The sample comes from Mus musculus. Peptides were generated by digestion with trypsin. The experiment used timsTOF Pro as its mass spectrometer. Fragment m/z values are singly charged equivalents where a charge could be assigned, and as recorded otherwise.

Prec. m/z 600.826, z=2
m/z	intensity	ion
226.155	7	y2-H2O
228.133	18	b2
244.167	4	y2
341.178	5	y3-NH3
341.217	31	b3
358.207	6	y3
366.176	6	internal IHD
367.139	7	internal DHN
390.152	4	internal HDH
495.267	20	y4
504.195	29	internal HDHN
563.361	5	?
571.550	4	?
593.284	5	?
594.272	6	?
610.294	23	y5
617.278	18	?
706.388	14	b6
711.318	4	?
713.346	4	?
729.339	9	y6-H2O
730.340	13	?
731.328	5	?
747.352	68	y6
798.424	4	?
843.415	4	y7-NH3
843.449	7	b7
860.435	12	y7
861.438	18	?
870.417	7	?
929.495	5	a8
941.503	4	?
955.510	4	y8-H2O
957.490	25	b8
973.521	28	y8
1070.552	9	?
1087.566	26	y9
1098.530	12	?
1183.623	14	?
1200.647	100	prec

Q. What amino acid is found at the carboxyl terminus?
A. K, lysine.

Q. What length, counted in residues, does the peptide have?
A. 10 residues.

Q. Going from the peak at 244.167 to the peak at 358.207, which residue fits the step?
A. Observed difference: 114.040. Matching residue: asparagine (N). Residue mass: 114.043.

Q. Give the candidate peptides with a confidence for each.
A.
1) LNLIHDHNPK, 99%

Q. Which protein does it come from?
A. Elongator complex protein 1 (Elp1, Q7TT37), residues 753 to 762.